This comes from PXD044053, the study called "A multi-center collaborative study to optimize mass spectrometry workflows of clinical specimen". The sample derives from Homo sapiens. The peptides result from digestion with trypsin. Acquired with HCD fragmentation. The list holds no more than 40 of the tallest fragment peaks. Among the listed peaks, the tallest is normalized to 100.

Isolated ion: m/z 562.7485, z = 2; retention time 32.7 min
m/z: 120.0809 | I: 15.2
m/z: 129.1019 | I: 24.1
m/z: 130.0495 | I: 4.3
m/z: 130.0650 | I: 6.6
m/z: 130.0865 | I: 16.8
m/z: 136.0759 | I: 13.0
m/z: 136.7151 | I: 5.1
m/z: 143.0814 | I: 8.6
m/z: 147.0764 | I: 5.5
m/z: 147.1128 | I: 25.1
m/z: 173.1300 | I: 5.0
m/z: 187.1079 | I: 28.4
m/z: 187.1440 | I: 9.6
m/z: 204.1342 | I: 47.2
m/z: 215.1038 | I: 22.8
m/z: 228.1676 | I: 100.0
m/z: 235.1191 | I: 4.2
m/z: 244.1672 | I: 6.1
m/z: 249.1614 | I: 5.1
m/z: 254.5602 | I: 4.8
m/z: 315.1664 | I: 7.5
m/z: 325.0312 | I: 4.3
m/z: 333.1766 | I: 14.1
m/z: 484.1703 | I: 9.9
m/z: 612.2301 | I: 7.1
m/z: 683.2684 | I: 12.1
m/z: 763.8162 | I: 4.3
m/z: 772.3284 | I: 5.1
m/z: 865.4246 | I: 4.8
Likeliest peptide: VDVQAGAC(+47.98)EGK
Confidence in the match: 90%
PTMs: trioxidation on C8
Chemical formula: C43H73N13O20S
Calculated monoisotopic mass: 1123.4816 Da
Explained intensity: 50%
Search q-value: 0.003
Labelled peaks: {"147.1128": "y1", "204.1342": "y2", "333.1766": "y3", "484.1703": "y4", "612.2301": "y6", "683.2684": "y7", "215.1038": "b2", "129.1019": "y1-H2O", "130.0865": "y1-NH3", "315.1664": "y3-H2O", "187.1079": "a2"}